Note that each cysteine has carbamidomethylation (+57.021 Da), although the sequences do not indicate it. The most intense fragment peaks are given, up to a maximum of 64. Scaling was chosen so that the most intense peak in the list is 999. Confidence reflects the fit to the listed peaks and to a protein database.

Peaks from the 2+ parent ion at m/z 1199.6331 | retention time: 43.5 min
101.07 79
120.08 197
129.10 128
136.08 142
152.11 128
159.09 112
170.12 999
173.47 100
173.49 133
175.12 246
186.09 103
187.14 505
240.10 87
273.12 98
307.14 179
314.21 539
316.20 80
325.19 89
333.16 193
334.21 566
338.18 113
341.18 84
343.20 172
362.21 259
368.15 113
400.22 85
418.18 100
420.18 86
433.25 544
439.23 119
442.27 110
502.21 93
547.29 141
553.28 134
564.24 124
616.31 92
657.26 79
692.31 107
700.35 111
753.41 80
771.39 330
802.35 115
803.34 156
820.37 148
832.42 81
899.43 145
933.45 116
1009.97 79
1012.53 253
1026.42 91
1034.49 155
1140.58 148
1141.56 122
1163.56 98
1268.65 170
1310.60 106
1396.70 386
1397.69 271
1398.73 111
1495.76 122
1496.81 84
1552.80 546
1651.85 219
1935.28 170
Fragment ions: 175.12 [y1 +R], 338.18 [y2 +Y], 439.23 [y3 +T], 553.28 [y4 +N], 700.35 [y5 +F], 771.39 [y6 +A], 899.43 [y7 +Q], 1012.53 [y8 +L], 1140.58 [y9 +Q], 1268.65 [y10 +Q], 1396.70 [y11 +Q], 1495.76 [y12 +V], 1552.80 [y13 +G], 1651.85 [y14 +V], 362.21 [b2 +K[hydroxyisobutyryl]F], 433.25 [b3 +A], 547.29 [b4 +N], 616.31 [b5-H2O], 187.14 [a1], 334.21 [a2], 186.09 [int. AN], 273.12 [int. ANS], 333.16 [int. FAN], 101.07 [immonium Q], 120.08 [immonium F], 136.08 [immonium Y]
Rank 1: K[hydroxyisobutyryl]FANSLVGVQQQLQAFNTYR
Confidence in the match: 90%
Calculated mass: 2397.2441 Da; Cleavages seen: 17 of 19; Taxon: Mus musculus; Neutral mass: 2397.252 Da; Order not shown by the fragments: K1-F2, S5-L6

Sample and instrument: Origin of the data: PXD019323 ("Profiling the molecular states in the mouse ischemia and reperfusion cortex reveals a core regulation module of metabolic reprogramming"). The sample was sourced from Mus musculus. Enzymatic digestion was performed using trypsin. Spectra from Q Exactive Plus, fragmentation method HCD.